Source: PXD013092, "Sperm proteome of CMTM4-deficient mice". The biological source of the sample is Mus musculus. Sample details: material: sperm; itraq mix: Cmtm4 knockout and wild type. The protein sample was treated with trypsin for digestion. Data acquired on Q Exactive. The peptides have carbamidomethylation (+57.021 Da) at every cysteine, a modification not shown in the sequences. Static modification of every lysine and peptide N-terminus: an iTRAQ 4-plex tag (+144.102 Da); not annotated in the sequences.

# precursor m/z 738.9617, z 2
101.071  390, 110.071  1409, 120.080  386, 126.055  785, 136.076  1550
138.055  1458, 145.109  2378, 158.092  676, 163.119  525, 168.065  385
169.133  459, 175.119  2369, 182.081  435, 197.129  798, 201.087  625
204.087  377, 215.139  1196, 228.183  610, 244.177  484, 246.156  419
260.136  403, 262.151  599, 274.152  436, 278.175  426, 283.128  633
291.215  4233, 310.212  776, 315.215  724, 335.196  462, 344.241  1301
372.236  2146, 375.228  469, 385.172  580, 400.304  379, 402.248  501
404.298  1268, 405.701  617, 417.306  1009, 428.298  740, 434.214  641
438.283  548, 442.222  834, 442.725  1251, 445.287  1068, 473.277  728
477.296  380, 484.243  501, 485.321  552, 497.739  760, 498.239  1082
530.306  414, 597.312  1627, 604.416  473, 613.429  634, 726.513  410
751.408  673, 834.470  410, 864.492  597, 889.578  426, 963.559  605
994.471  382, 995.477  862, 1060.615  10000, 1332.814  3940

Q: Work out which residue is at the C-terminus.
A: Arginine (R).

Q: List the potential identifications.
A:
#1 KPVIYLSAAAR (confidence 99%)

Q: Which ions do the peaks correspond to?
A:
1060.615: y10+
145.109: intact tag
175.119: y1+
136.076: immonium Y
445.287: b5++
417.306: b1+
310.212: internal PVI
473.277: y9-H2O++
158.092: y1-NH3+
751.408: y7+
613.429: b3+
963.559: y9+
864.492: y8+
889.578: b5+
246.156: y2+
726.513: b4+